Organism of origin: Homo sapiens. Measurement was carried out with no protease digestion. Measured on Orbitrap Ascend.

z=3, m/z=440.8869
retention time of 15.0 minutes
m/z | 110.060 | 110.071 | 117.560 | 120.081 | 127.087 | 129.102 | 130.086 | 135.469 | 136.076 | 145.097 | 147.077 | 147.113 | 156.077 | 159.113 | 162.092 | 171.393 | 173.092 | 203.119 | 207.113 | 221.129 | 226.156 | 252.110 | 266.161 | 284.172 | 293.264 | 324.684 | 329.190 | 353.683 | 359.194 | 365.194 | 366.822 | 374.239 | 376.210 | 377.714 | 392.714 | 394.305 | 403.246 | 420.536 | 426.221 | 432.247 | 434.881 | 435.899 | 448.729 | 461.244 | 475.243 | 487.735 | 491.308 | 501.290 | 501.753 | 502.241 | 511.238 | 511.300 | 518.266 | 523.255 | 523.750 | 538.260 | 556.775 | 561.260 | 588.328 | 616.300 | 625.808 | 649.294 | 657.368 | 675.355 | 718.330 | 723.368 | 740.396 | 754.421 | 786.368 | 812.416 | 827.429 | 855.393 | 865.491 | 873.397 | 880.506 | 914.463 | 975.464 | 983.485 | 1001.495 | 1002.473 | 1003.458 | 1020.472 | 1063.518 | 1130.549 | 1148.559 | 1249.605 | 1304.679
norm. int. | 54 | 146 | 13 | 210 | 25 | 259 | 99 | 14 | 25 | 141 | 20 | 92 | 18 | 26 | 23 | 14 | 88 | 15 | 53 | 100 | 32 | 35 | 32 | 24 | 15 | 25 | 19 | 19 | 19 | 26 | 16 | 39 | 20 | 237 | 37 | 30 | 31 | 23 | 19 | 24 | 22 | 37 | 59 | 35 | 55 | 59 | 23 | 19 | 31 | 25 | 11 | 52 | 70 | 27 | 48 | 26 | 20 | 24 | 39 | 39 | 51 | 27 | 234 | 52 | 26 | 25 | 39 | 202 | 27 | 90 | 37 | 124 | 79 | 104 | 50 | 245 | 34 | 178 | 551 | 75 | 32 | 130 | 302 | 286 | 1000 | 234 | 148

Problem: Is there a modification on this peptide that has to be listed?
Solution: No modifications to list.

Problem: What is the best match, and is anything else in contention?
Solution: ATFSSSHRYHK
ID confidence: 99%

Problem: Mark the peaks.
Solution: {"y1": 147.113, "y2": 284.172, "y5": 740.396, "y6": 827.429, "y7": 914.463, "y8": 1001.495, "y9": 1148.559, "y10": 1249.605, "b2": 173.092, "y1-H2O": 129.102, "y1-NH3": 130.086, "y2-H2O": 266.161, "y5-NH3": 723.368, "y7-H2O 2+": 448.729, "y8-H2O": 983.485, "y9-H2O": 1130.549, "y10-H2O 2+": 616.300, "a2": 145.097, "precursor-H2O 3+": 434.881, "imm. H": 110.071, "imm. F": 120.081, "imm. Y": 136.076}